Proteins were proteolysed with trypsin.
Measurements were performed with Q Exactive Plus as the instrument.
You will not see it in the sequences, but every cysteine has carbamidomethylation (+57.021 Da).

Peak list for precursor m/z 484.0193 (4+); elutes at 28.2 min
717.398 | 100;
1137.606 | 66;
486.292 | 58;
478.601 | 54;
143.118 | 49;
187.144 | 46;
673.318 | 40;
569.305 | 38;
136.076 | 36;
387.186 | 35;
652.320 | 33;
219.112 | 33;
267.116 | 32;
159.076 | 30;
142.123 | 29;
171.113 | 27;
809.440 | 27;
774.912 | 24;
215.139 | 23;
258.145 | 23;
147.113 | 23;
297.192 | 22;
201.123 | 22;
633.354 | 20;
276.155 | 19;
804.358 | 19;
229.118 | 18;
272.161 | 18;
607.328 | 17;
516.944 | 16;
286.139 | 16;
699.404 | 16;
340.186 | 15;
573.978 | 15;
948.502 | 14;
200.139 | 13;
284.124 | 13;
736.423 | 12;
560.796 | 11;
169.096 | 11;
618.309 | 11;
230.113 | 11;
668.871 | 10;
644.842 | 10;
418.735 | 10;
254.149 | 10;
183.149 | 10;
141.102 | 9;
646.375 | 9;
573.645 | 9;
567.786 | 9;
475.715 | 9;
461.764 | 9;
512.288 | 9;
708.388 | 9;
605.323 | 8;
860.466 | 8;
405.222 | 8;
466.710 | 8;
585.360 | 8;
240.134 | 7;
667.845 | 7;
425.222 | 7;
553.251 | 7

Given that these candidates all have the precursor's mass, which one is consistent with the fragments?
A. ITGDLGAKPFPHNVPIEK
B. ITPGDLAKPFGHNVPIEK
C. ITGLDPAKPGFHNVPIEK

The peptide is ITGLDPAKPGFHNVPIEK (C). How many b and y ions match? 13 for A, 13 for B and 18 for C.

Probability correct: 99%
Marked peaks:
int. PA-CO 141.102
int. GL-CO 143.118
y(1) 147.113
int. TG 159.076
int. PA 169.096
int. GL 171.113
a(2) 187.144
int. AK 200.139
int. LD-CO 201.123
b(2) 215.139
int. LD 229.118
b(3)-H2O 254.149
y(2)-H2O 258.145
b(3) 272.161
y(2) 276.155
int. DPA 284.124
int. GLD 286.139
int. PAK 297.192
int. PIE 340.186
int. TGLD 387.186
y(7)^2 418.735
y(13)^3 478.601
y(4) 486.292
y(14)^3 516.944
int. PGFHN 553.251
y(10)-NH3^2 560.796
y(10)^2 569.305
y(16)^3 573.645
y(16)^3 13C 573.978
y(5) 585.360
y(17)^3 607.328
y(11)^2 633.354
int. PGFHNV 652.320
y(12)^2 668.871
y(6) 699.404
y(13)-H2O^2 708.388
y(13)^2 717.398
y(14)^2 774.912
y(10) 1137.606